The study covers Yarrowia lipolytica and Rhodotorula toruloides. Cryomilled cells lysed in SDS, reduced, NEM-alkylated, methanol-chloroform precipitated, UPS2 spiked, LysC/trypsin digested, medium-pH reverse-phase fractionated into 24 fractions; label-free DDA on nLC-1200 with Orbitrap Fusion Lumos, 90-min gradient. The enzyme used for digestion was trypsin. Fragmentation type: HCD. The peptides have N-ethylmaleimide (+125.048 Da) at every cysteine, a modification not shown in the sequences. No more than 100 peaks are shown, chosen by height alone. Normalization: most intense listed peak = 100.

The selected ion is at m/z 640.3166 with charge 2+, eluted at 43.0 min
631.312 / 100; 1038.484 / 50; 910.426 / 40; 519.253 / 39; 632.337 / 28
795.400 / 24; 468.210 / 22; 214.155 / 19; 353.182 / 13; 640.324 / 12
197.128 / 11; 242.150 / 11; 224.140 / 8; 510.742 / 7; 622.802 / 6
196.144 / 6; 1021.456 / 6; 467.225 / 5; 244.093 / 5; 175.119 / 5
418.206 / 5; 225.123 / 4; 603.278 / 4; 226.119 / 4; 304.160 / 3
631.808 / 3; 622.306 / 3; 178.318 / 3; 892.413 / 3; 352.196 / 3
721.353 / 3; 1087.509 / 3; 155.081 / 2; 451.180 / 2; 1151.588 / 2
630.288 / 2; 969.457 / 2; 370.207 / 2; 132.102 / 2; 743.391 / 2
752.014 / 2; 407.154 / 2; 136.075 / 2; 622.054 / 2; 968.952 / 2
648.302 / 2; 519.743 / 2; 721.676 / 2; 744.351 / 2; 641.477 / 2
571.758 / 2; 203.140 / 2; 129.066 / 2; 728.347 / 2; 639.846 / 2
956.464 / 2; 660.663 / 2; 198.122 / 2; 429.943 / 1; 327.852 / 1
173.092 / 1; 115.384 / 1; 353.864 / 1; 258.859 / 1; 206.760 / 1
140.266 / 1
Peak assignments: y1 +R 175.119 | y2 +E 304.160 | y3 +N 418.206 | y4 +T 519.253 | y5 +I 632.337 | y6 +Y 795.400 | y7 +D 910.426 | y8 +Q 1038.484 | y8^2+ 519.743 | y9 +L 1151.588 | b2 +QL 242.150 | b3 +Q 370.207 | b5 +DY 648.302 | y7-H2O 892.413 | y8-NH3 1021.456 | y8-H2O^2+ 510.742 | b2-H2O 224.140 | b2-NH3 225.123 | b3-H2O 352.196 | b3-NH3 353.182 | b4-H2O 467.225 | b4-NH3 468.210 | b5-H2O 630.288 | b6-NH3 744.351 | b9-H2O 1087.509 | a2 214.155 | p-H2O^2+ 631.312 | QD internal 244.093 | QDY internal 407.154 | immonium Y 136.075 | p-H2O^2+ M+1 631.808
Best candidate: QLQDYITNER [very high]
Theoretical neutral mass: 1278.6204 Da | Protein: BY PROTMAP: gi|472588406|gb|EMS25878.1| cell wall integrity signaling protein [Rhodosporidium toruloides NP11] gi|647396197|emb|CDR38221.1| RHTO0S03e06150g1_1 [Rhodosporidium toruloides] (FGENESH: predicted gene_1.615, A0A0K3C523) | Protein positions: 22-31 | Residues whose order the peaks leave open: none